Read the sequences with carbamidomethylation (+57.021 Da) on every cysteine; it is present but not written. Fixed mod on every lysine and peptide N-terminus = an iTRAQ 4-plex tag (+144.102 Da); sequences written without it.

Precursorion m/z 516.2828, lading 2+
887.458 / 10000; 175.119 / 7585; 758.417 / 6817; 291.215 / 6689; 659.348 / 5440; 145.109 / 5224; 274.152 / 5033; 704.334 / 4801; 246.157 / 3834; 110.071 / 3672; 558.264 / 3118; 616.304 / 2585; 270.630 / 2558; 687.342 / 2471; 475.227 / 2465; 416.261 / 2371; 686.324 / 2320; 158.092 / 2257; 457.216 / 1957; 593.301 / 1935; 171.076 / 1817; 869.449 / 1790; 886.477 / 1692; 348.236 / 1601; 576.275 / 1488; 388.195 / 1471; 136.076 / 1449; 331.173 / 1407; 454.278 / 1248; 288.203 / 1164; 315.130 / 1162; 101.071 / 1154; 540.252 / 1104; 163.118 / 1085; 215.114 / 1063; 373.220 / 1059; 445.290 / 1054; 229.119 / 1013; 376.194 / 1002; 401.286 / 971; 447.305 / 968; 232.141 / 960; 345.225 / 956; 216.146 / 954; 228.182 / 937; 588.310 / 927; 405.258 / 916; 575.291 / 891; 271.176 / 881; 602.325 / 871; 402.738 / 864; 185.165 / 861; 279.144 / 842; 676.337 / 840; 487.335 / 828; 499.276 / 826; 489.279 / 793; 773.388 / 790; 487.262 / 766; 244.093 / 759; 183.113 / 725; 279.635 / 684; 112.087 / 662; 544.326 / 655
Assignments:
175.119	y1
758.417	y8
659.348	y7
145.109	cleaved tag
274.152	b1
246.157	a1
616.304	b5
687.342	b6
416.261	y4
158.092	y1-NH3
315.130	internal GGEA
215.114	y2-NH3
373.220	b2
232.141	y2
345.225	y3
588.310	a5
602.325	y6
487.262	b4
244.093	internal GGE
112.087	imm R-NH3
Match: EVGGEALGR
Probability correct: 99%
Also possible: none
Chemical formula: C40[13C]3H74N13[15N]O15 | Calculated mass: 1030.5529 Da | Error: -1.8 ppm | Intensity explained: 41% | Cleavages seen: 8 of 8 | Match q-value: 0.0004 | Specificity: one end was not made by the enzyme

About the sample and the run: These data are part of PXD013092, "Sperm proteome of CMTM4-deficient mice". Sample origin: Mus musculus. Sample details: material: sperm; itraq mix: Cmtm4 knockout and wild type. The digest was prepared with trypsin. Which instrument? Q Exactive.